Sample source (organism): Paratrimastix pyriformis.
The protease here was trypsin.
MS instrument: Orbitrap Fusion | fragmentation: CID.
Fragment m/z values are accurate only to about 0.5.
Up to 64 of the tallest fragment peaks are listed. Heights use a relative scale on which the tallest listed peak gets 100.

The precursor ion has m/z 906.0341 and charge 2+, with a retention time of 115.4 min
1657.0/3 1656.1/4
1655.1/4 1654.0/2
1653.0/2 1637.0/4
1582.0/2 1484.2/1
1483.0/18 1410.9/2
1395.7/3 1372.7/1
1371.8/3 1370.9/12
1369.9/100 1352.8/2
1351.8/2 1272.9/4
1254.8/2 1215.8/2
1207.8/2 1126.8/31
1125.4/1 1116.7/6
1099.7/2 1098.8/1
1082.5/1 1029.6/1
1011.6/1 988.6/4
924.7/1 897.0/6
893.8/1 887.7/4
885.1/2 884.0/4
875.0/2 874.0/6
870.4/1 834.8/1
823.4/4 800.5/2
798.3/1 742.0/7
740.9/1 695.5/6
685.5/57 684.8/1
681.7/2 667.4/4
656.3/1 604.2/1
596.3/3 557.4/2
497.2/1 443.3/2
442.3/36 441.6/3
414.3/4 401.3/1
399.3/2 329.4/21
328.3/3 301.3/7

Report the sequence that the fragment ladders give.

A neutral mass of 1810.054 Da follows from the precursor at m/z 906.0341 with charge 2+.

The y series goes from the C-terminus, and its starting value is water plus a proton (19.018):
y(n) 685.5: +666.5 = a stretch of undetermined residues
y(n) 887.7: +202.2 = a gap consistent with A + M, or D + S, or T + T
y(n) 988.6: +100.9 = T
y(n) 1116.7: +128.1 = Q
y(n) 1215.8: +99.1 = V
y(n) 1272.9: +57.1 = G
y(n) 1369.9: +97.0 = P
y(n) 1483.0: +113.1 = L/I
Last y ion to MH+: 328.1 = V with the terminal +229.16

b ladder, starting at 1.007 for a proton, read from the N-terminus:
b1 329.4: +328.4 = V with the terminal +229.16
b2 442.3: +112.9 = L/I
b(n) 695.5: +253.2 = a gap consistent with P + R
b(n) 823.4: +127.9 = Q
b(n) 1126.8: +303.4 = a gap consistent with F + R, or M(+15.99) + R
b(n) 1410.9: +284.1 = a gap consistent with F + H, or H + M(+15.99), or Q + R
b(n) 1637.0: +226.1 = a gap consistent with E + P, or L/I + L/I
Spacing between the final b ion and MH+ minus water: 156.1 = R

Putting the steps together: [+229.1629]-VLPGVQT[gap 202.2][gap 284.1][gap 226.1]R. This is not a full sequence. Each L may be isoleucine.

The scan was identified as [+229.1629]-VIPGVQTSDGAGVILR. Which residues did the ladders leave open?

Gap 202.2 -> SD (202.059)
Gap 284.1 -> GAGV (284.148)
Gap 226.1 -> IL (226.168)
The peptide's calculated mass is 1810.052 Da.

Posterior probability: 0.99
What each peak is: 301.3 a1, 329.4 b1, 414.3 a2, 442.3 b2, 443.3 b2 isotope, 685.5 y7, 695.5 b5, 742.0 y15^2+, 823.4 b6, 887.7 y9, 897.0 parent-18^2+, 988.6 y10, 1099.7 y11-17, 1116.7 y11, 1126.8 b9, 1215.8 y12, 1272.9 y13, 1369.9 y14, 1370.9 y14 isotope, 1410.9 b13, 1483.0 y15, 1637.0 b15